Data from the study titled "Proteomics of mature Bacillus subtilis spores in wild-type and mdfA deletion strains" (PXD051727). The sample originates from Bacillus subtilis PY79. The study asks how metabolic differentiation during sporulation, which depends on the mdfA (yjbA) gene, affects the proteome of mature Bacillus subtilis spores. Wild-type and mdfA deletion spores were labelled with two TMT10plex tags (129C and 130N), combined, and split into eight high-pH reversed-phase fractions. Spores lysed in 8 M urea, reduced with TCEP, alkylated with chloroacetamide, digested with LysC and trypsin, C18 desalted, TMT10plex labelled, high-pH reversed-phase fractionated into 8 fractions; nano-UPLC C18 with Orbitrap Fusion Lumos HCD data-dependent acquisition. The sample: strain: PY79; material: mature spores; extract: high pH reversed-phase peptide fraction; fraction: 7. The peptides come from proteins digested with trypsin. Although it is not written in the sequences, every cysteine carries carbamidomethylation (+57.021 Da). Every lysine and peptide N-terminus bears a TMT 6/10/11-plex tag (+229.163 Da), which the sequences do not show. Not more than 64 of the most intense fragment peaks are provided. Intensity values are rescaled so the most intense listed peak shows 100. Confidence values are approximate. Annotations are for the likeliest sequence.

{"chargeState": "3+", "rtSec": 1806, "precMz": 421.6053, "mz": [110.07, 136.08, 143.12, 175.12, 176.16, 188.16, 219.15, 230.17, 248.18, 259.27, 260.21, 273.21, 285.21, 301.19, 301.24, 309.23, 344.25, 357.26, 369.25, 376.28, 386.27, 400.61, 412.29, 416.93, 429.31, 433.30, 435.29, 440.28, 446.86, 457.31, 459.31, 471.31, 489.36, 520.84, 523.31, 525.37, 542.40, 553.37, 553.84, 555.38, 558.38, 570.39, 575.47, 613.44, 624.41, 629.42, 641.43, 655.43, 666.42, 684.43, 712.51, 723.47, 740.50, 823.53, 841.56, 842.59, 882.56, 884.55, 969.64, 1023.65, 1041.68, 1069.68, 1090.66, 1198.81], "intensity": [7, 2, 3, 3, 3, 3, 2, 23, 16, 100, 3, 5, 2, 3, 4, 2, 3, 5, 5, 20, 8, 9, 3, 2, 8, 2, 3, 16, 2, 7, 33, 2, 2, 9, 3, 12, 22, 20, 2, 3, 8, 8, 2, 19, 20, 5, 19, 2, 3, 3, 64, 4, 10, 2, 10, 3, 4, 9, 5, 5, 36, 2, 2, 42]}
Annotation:
230.17  whole tag
376.28  y1
386.27  b1
429.31  a2
440.28  b2-NH3
457.31  b2
459.31  y2-CH4SO
523.31  y2
542.40  a3
553.37  b3-NH3
558.38  y3-CH4SO
570.39  b3
613.44  a4
624.41  b4-NH3
629.42  y4-CH4SO
641.43  b4
712.51  a5
723.47  b5-NH3
740.50  b5
823.53  b6-CH4SO
Peptide: RAIAVM(ox)K
Probability: 0.99
Not ruled out: none in contention
Molecular formula: C50[13C]8H105N13[15N]2O13S | Calculated monoisotopic mass: 1261.7946 Da | Cleavages seen: 6 of 6 | Precursor neutral mass: 1261.794 Da